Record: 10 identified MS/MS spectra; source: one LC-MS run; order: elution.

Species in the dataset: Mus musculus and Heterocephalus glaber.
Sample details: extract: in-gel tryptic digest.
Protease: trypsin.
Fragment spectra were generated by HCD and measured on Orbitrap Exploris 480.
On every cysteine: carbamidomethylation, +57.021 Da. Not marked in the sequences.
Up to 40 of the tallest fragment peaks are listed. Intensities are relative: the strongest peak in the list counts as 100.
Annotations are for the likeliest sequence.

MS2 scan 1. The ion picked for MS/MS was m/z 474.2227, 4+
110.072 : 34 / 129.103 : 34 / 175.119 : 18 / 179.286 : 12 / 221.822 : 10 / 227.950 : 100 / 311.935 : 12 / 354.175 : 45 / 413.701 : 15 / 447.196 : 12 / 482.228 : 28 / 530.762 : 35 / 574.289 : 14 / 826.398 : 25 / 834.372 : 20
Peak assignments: imm(H) 110.072 | y1 175.119 | y8^3 354.175 | y6^2 413.701 | y7^2 482.228 | y8^2 530.762 | y6 826.398 | b7 834.372
Putative peptide: MEKDKSDPHTEFHHR, 0.90
Modifications: none
Formula: C80H120N26O26S
Theoretical neutral mass: 1892.8588 Da
Precursor mass error: +1.5 ppm
Cleavages seen: 4 of 14
Order taken from the database: M1-D7, T10-H14

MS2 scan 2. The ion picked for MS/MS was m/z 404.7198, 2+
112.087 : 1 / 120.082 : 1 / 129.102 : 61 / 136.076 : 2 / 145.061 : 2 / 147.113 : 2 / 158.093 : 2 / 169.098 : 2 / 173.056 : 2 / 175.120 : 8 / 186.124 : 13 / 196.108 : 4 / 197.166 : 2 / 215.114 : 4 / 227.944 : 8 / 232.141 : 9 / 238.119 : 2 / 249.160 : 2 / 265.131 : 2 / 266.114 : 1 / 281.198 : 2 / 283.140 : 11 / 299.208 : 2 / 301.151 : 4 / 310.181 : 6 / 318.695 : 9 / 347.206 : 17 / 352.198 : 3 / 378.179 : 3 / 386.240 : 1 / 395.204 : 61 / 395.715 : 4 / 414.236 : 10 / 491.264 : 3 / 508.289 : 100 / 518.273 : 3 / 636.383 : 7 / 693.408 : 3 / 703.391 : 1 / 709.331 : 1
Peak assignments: imm(R-NH3) 112.087 | imm(Y) 136.076 | a2 145.061 | y1-NH3 158.093 | b2 173.056 | y1 175.120 | int(GK) 186.124 | y2-NH3 215.114 | y2 232.141 | b3-H2O 283.140 | int(GKL) 299.208 | b3 301.151 | y5-NH3^2 310.181 | y5^2 318.695 | y6^2 347.206 | y3-NH3 378.179 | a4 386.240 | y3 395.204 | p-H2O^2 395.715 | b4 414.236 | y4-NH3 491.264 | y4 508.289 | y5 636.383 | y6 693.408
Putative peptide: DGKLYGR, 0.99
Modifications: none
Formula: C35H57N11O11
Theoretical neutral mass: 807.4239 Da
Precursor mass error: +1.4 ppm
Cleavages seen: 6 of 6
Order taken from the database: none

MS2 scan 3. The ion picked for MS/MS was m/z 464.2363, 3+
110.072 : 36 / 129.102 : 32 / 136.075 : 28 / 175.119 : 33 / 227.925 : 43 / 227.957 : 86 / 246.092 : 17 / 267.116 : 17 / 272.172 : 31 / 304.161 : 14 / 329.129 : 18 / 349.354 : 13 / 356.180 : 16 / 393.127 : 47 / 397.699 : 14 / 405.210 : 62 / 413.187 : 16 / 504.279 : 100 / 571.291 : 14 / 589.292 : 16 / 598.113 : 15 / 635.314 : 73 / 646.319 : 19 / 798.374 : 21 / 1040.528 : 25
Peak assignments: imm(H) 110.072 | imm(Y) 136.075 | y1 175.119 | y2 304.161 | y3 405.210 | y4 504.279 | y9^2 589.292 | y5 635.314 | y10^2 646.319 | y6 798.374 | y8 1040.528
Putative peptide: VNHNKYMVTER, 0.99
Modifications: none
Formula: C59H95N19O18S
Theoretical neutral mass: 1389.6823 Da
Precursor mass error: +3.4 ppm
Cleavages seen: 9 of 10
Order taken from the database: N4-K5

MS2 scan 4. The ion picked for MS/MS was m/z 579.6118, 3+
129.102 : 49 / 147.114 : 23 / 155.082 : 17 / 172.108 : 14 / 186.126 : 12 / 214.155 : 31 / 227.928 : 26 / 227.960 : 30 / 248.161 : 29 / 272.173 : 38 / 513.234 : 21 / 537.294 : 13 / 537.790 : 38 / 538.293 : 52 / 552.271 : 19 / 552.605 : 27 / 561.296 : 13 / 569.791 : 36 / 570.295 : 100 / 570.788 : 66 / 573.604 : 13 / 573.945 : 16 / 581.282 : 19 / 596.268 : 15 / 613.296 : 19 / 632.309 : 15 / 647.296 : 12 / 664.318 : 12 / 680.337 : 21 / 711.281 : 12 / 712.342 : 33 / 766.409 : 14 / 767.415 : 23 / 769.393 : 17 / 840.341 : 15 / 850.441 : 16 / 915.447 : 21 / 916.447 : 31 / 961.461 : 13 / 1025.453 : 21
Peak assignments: y1-H2O 129.102 | y1 147.114 | a2 172.108 | y10^2 513.234 | p-H2O^3 573.604 | p-NH3^3 573.945 | y6 596.268 | y12^2 613.296 | y14^2 712.342 | b8 769.393 | y8 840.341 | y10-CH4SO 961.461 | y10 1025.453
Putative peptide: QANPTSIGKEDAGSSM(ox)K, 0.90
Modifications: oxidation on M16
Formula: C69H117N21O29S
Theoretical neutral mass: 1735.8047 Da
Precursor mass error: +5.1 ppm
Cleavages seen: 7 of 16
Order taken from the database: Q1-N3, P4-T5, S6-I7, E10-D11, A12-M16

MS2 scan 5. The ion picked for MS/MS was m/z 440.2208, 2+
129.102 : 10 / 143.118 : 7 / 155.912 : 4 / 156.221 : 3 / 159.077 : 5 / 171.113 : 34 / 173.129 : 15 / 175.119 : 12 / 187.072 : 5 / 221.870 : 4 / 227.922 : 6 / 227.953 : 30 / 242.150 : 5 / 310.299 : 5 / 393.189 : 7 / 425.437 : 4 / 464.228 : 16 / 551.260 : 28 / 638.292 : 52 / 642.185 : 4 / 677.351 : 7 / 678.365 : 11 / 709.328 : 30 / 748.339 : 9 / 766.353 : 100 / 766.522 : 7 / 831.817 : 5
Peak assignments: a2 143.118 | int(AS) 159.077 | b2 171.113 | y1 175.119 | b3 242.150 | y3 393.189 | y4 464.228 | y5 551.260 | y6 638.292 | y7 709.328 | y8-H2O 748.339 | y8 766.353
Putative peptide: LGASSASMR, 0.99
Modifications: none
Formula: C34H62N12O13S
Theoretical neutral mass: 878.4280 Da
Precursor mass error: -1.1 ppm
Cleavages seen: 7 of 8
Order taken from the database: S7-M8

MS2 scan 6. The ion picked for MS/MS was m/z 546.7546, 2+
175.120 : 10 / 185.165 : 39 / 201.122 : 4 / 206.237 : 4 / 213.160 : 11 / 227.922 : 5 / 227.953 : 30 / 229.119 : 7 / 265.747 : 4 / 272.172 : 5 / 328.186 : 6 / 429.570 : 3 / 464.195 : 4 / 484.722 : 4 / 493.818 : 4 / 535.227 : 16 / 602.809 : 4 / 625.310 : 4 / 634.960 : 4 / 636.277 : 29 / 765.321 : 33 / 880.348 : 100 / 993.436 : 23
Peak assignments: y1 175.120 | a2 185.165 | int(LD-CO) 201.122 | b2 213.160 | int(LD) 229.119 | b3 328.186 | y3 464.195 | y4 535.227 | y5 636.277 | y6 765.321 | y7 880.348 | y8 993.436
Putative peptide: VLDETACER, 0.99
Modifications: only the fixed ones
Formula: C43H73N13O18S
Theoretical neutral mass: 1091.4917 Da
Precursor mass error: +2.7 ppm
Cleavages seen: 7 of 8
Order taken from the database: C7-E8

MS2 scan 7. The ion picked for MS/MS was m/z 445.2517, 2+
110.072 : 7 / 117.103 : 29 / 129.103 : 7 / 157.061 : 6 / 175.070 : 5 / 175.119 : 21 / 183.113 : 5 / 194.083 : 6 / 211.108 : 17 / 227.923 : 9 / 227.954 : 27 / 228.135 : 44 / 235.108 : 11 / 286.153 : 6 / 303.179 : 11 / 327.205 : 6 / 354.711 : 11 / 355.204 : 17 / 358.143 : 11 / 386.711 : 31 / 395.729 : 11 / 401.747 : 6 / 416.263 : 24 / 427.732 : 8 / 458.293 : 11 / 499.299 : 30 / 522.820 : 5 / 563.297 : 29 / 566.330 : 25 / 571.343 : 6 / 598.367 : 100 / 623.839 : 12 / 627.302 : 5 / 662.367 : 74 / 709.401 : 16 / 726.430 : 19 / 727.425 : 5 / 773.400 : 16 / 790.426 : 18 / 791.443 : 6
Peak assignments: y1 175.119 | b2-NH3 211.108 | b2 228.135 | y2-NH3 286.153 | y2 303.179 | b3 327.205 | y3 416.263 | y4-CH4SO 499.299 | y4 563.297 | y5-CH4SO 598.367 | y5 662.367 | y6-CH4SO 726.430 | y6-NH3 773.400 | y6 790.426
Putative peptide: VQVM(ox)LQR, 0.99
Modifications: oxidation on M4
Formula: C37H68N12O11S
Theoretical neutral mass: 888.4851 Da
Precursor mass error: +4.2 ppm
Cleavages seen: 6 of 6
Order taken from the database: none

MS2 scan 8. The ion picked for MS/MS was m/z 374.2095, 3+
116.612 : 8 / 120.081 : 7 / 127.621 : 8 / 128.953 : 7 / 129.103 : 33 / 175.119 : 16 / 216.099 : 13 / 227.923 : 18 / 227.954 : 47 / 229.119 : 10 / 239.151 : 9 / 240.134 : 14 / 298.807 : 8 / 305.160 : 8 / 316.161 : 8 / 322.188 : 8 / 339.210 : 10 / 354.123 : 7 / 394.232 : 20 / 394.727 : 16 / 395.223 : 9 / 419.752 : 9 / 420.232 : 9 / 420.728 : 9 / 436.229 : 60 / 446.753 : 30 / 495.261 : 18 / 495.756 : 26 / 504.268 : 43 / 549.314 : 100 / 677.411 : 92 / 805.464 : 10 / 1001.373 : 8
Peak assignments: imm(F) 120.081 | y1 175.119 | int(SQ) 216.099 | b2 229.119 | y2-NH3 305.160 | y2 322.188 | y5^2 339.210 | y6-NH3^2 394.727 | y3 436.229 | y7^2 446.753 | y8-H2O^2 495.261 | y8-NH3^2 495.756 | y8^2 504.268 | y4 549.314 | y5 677.411 | y6 805.464
Putative peptide: IDSQKLNFR, 0.99
Modifications: none
Formula: C49H81N15O15
Theoretical neutral mass: 1119.6037 Da
Precursor mass error: +2.7 ppm
Cleavages seen: 8 of 8
Order taken from the database: none

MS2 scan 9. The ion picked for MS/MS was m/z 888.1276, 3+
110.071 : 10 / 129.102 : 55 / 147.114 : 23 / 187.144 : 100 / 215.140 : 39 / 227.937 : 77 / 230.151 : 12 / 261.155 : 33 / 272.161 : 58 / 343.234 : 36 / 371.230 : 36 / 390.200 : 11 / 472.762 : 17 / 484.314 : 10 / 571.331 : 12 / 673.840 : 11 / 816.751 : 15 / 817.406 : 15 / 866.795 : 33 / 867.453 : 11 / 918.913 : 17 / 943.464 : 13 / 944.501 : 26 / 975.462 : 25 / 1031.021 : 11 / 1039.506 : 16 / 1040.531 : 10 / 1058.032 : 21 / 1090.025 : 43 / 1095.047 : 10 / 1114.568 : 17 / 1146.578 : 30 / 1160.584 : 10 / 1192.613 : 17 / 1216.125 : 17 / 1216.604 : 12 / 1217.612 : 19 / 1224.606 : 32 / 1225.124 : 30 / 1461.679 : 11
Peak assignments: y1-H2O 129.102 | y1 147.114 | a2 187.144 | b2 215.140 | int(TK) 230.151 | y2 261.155 | b3 272.161 | a4 343.234 | b4 371.230 | y3 390.200 | y8^2 472.762 | b5 484.314 | y12^2 673.840 | y22^3 816.751 | p-CH4SO^3 866.795 | y16^2 918.913 | y17-CH4SO^2 943.464 | y8 944.501 | y17^2 975.462 | b19^2 1031.021 | y18^2 1039.506 | y19-CH4SO^2 1058.032 | y19^2 1090.025 | y20-CH4SO^2 1114.568 | y20^2 1146.578 | y10 1160.584 | b22-H2O^2 1192.613 | y22-NH3^2 1216.125 | y11 1217.612 | y22^2 1224.606 | y13 1461.679
Putative peptide: TIGVITKLDLM(ox)DEGTDARDVLENK, 0.99
Modifications: oxidation on M11
Formula: C112H192N30O42S
Theoretical neutral mass: 2661.3531 Da
Precursor mass error: +2.9 ppm
Cleavages seen: 16 of 23
Order taken from the database: T1-I2, D9-M11, T15-D16, A17-D19, V20-L21

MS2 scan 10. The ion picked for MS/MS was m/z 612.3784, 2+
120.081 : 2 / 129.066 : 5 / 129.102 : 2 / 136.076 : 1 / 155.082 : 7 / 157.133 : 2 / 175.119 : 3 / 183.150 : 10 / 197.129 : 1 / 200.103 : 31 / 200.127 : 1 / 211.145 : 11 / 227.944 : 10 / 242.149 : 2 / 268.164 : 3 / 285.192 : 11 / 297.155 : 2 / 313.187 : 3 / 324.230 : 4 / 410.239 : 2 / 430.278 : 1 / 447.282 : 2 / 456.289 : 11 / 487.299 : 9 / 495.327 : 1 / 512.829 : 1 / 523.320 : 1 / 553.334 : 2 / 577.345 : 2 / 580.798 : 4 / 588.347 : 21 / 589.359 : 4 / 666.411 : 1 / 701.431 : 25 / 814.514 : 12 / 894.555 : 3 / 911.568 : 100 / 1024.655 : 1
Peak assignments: b2 129.066 | y1 175.119 | int(LP-CO) 183.150 | b3 200.103 | int(LP) 211.145 | int(GAL) 242.149 | a4 285.192 | b4 313.187 | int(LPL) 324.230 | b5 410.239 | y4 430.278 | y9-H2O^2 447.282 | y9^2 456.289 | y5 487.299 | a6 495.327 | y10^2 512.829 | b6 523.320 | int(PLLTGA) 553.334 | y6 588.347 | y7 701.431 | y8 814.514 | y9 911.568 | y10 1024.655
Putative peptide: AGALPLLTGAIAR, 0.99
Modifications: none
Formula: C55H98N16O15
Theoretical neutral mass: 1222.7398 Da
Precursor mass error: +2.0 ppm
Cleavages seen: 9 of 12
Order taken from the database: A1-G2, A10-A12